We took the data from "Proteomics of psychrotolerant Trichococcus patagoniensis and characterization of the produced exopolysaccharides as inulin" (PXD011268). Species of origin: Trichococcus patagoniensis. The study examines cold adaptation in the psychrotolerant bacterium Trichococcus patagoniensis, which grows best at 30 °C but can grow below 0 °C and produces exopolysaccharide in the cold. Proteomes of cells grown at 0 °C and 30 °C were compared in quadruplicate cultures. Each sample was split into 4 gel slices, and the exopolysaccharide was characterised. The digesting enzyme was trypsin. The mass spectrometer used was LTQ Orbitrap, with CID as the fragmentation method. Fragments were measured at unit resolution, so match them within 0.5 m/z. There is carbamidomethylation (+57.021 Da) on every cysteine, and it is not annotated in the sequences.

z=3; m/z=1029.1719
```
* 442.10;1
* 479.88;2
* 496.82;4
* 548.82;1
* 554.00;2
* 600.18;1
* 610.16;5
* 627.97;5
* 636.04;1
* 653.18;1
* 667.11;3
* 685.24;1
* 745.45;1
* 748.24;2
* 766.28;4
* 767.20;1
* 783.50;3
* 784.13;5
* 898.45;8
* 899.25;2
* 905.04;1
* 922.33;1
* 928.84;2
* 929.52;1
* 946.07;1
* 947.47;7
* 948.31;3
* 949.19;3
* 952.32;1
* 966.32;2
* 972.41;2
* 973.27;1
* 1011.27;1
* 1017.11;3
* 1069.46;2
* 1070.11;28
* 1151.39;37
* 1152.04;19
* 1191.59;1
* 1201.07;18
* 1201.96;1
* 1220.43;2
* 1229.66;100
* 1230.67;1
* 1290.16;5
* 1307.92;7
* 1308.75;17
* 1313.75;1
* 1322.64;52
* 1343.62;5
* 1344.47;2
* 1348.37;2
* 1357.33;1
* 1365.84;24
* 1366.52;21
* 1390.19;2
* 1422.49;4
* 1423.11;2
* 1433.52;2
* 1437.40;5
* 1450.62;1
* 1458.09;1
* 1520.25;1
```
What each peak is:
1437.40: y13
783.50: y14++
898.45: y16++
1070.11: y19++
1151.39: y20++
1201.07: y21++
1229.66: y22++
1322.64: y23++
1365.84: y24++
1422.49: y25++
627.97: b6
784.13: b8
947.47: b9
610.16: b6-H2O
667.11: b7-H2O
766.28: b8-H2O
767.20: b8-H2O isotope
948.31: b9 isotope
Sequences that fit:
- GLALSWGVYPFVTEKPDSTDEMMELAAK: 90%
Explained intensity: 70% | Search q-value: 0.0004 | Protein's organism: Trichococcus patagoniensis | Neutral mass: 3084.494 Da